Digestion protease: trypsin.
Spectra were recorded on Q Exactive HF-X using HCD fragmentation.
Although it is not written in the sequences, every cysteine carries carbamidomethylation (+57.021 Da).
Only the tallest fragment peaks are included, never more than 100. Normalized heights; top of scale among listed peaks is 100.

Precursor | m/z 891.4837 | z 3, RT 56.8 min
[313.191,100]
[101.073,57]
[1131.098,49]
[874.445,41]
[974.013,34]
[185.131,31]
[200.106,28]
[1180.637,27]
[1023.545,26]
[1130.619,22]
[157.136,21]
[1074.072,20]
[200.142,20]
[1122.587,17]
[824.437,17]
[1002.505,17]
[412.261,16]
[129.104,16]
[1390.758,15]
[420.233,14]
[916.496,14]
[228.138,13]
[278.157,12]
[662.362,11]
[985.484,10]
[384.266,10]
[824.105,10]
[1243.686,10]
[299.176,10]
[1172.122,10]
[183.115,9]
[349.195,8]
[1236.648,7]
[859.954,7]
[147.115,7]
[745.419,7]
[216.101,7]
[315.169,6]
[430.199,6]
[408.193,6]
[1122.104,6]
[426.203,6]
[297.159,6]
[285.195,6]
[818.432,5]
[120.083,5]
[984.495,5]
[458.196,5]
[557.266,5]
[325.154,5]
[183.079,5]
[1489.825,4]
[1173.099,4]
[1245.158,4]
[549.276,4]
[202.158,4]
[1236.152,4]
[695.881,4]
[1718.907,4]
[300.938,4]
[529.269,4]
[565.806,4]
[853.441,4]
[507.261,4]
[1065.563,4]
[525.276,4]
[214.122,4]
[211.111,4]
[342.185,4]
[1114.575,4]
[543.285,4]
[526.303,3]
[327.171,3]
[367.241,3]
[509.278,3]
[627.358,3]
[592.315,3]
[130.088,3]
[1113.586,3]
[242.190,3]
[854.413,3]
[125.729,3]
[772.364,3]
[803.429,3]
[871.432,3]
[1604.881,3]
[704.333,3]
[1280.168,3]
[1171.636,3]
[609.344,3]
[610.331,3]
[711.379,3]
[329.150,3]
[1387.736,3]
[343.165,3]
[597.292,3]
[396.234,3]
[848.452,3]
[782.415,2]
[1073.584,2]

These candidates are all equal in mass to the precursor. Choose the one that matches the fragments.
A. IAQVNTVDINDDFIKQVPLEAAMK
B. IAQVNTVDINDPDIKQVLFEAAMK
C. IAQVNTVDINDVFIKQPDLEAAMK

Candidate C. For the b and y ions, the match counts are 21 for A, 20 for B and 27 for C.

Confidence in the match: confident
Marked peaks: 147.115 = y_1, 278.157 = y_2, 349.195 = y_3, 420.233 = y_4, 549.276 = y_5, 662.362 = y_6, 874.445 = y_8, 1002.505 = y_9, 565.806 = y_10^2, 1243.686 = y_11, 1390.758 = y_12, 695.881 = y_12^2, 1489.825 = y_13, 745.419 = y_13^2, 1718.907 = y_15, 859.954 = y_15^2, 916.496 = y_16^2, 974.013 = y_17^2, 1023.545 = y_18^2, 1074.072 = y_19^2, 1131.098 = y_20^2, 1180.637 = y_21^2, 1280.168 = y_23^2, 185.131 = b_2, 313.191 = b_3, 412.261 = b_4, 526.303 = b_5, 627.358 = b_6, 129.104 = y_1-H2O, 130.088 = y_1-NH3, 984.495 = y_9-H2O, 985.484 = y_9-NH3, 1113.586 = y_10-NH3, 1065.563 = y_19-NH3^2, 1122.587 = y_20-NH3^2, 1172.122 = y_21-NH3^2, 1236.152 = y_22-NH3^2, 509.278 = b_5-NH3, 609.344 = b_6-H2O, 610.331 = b_6-NH3, 157.136 = a_2, 285.195 = a_3, 384.266 = a_4, 200.106 = int AQ, 200.142 = int QV-CO, 214.122 = int VN, 216.101 = int NT, 228.138 = int QV, 242.190 = int IK, 297.159 = int VNT-H2O, 299.176 = int AQV, 315.169 = int VNT, 329.150 = int NDV, 342.185 = int QVN, 343.165 = int DIN, 430.199 = int NTVD, 458.196 = int DIND, 597.292 = int PDLEAA, 101.073 = imm(Q), 120.083 = imm(F), 1236.648 = y_22-NH3^2 iso1